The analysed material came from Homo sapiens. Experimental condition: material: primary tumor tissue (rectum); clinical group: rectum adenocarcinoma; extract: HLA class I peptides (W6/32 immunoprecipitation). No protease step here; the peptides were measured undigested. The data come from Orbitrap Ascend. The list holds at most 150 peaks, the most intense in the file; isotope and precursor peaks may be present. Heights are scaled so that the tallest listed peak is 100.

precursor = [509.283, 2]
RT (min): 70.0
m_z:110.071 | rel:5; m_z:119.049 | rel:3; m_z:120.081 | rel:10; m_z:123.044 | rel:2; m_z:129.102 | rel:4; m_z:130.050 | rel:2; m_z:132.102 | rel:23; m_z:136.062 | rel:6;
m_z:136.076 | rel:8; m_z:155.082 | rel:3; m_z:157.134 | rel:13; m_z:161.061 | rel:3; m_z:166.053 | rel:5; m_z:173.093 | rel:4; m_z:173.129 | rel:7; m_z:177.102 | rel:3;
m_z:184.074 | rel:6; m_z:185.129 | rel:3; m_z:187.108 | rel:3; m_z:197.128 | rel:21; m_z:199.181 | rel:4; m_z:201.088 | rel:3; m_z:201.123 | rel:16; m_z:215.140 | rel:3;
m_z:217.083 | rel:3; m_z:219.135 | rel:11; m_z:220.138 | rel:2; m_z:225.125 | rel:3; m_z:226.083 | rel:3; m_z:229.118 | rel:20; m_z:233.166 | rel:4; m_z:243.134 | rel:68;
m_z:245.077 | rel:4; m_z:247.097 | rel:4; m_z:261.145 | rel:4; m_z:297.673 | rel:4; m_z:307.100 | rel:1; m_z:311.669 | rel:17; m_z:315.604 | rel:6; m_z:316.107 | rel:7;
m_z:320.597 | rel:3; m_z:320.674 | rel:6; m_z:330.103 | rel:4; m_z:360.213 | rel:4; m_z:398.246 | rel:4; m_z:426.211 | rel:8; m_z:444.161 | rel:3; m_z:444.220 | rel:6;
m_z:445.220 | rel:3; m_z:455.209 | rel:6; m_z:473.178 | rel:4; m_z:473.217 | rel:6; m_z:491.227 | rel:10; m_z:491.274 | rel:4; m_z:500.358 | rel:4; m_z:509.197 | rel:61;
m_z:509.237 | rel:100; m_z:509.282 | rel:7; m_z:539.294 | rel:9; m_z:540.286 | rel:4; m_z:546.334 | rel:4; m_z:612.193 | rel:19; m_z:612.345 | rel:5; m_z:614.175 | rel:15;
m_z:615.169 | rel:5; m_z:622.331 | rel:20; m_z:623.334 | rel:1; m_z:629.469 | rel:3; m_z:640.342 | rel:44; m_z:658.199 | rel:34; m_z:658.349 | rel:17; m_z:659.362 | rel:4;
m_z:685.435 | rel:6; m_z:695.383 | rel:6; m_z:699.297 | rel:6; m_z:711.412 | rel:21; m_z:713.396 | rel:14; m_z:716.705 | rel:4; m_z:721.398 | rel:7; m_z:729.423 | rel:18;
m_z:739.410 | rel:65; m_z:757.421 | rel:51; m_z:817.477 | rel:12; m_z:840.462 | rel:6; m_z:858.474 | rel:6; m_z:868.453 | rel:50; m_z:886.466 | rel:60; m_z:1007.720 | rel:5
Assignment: EASRLTVEL [99%]
Formula: C43H76N12O16
Monoisotopic mass: 1016.5502 Da
Explained intensity: 49%
Bonds covered: 5 of 8
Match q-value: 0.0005
Species: Homo sapiens
Fragment assignments:
y1	132.102
a2	173.093
internal TV-CO	173.129
internal LT-H2O	197.128
b2	201.088
internal TV	201.123
internal LT	215.140
internal VE	229.118
y2-H2O	243.134
y2	261.145
b6-H2O++	320.674
y3	360.213
b4-H2O	426.211
b4	444.220
b4 isotope	445.220
prec++	509.282
b5-H2O	539.294
b6-H2O	640.342
b6	658.349
a7	729.423
b7-H2O	739.410
b7	757.421
y7	817.477
a8	858.474
b8-H2O	868.453
b8	886.466